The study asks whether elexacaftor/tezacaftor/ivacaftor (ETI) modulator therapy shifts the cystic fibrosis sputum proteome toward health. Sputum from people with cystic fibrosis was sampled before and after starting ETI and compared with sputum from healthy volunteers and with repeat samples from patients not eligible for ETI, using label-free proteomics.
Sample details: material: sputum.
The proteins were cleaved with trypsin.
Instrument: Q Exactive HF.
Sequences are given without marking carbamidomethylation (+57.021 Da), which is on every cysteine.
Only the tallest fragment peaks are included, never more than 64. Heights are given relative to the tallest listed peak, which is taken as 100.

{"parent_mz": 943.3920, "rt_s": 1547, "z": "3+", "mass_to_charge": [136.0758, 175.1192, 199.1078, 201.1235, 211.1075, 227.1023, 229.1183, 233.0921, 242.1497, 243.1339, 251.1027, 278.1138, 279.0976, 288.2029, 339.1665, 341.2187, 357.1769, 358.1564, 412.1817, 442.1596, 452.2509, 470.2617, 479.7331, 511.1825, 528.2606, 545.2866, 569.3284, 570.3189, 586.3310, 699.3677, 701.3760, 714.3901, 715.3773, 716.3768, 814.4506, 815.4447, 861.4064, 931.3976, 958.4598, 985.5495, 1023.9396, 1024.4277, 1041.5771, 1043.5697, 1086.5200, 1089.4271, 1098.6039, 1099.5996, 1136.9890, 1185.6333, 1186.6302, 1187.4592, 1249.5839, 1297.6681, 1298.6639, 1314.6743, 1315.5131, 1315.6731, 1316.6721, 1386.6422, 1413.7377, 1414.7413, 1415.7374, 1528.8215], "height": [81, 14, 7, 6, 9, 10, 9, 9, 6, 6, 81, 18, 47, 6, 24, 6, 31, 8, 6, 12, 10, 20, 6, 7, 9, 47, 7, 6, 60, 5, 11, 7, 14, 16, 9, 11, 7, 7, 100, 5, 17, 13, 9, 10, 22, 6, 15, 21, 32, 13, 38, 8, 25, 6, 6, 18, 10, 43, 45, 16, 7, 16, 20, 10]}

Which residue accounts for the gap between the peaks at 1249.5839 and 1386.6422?
Spacing 137.0583 -> histidine (H), residue mass 137.0589.

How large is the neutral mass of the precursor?
Take the m/z, subtract 1.00728, multiply what remains by 3, and you get 2827.154 Da.

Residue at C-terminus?
Arginine, i.e. R.

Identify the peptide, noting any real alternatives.
1) DYYNPEGQCEWHYQPCGVPCLR | very high

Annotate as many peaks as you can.
* 175.1192 = y1
* 288.2029 = y2
* 545.2866 = y4
* 701.3760 = y6
* 861.4064 = y7
* 958.4598 = y8
* 479.7331 = y8(2+)
* 1086.5200 = y9
* 1249.5839 = y10
* 1386.6422 = y11
* 931.3976 = y14(2+)
* 1023.9396 = y16(2+)
* 1136.9890 = y18(2+)
* 279.0976 = b2
* 442.1596 = b3
* 528.2606 = y4-17
* 251.1027 = a2
* 199.1078 = internal-PE-28
* 227.1023 = internal-PE
* 278.1138 = internal-YN
* 412.1817 = internal-PEGQ
* 136.0758 = immonium Y

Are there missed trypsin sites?
No, none.